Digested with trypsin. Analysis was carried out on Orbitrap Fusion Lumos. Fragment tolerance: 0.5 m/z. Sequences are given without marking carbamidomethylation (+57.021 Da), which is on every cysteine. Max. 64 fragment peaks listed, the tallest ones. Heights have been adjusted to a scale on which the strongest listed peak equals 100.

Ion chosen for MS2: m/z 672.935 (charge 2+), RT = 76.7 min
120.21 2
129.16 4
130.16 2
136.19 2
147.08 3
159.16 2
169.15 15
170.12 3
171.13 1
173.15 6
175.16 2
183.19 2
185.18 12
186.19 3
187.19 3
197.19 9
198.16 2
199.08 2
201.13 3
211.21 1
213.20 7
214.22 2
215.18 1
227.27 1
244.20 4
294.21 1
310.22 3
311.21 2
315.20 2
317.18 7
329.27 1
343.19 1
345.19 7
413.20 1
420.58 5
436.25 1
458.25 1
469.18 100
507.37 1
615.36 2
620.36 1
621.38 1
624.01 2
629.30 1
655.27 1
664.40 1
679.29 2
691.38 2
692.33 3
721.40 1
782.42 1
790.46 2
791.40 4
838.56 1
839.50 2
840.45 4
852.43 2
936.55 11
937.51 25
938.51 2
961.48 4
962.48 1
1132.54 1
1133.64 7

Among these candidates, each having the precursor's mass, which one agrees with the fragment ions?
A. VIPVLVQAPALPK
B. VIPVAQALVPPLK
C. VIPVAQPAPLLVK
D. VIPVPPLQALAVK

Answer: D (VIPVPPLQALAVK). Matched b and y ions by option: 8 for A, 7 for B, 6 for C and 11 for D.

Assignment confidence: confident, 99%
Fragment annotation:
* 129.16 = y1-H2O
* 147.08 = y1
* 185.18 = a2
* 213.20 = b2
* 310.22 = b3
* 315.20 = y6++
* 317.18 = y3
* 469.18 = y9++
* 839.50 = y8
* 936.55 = y9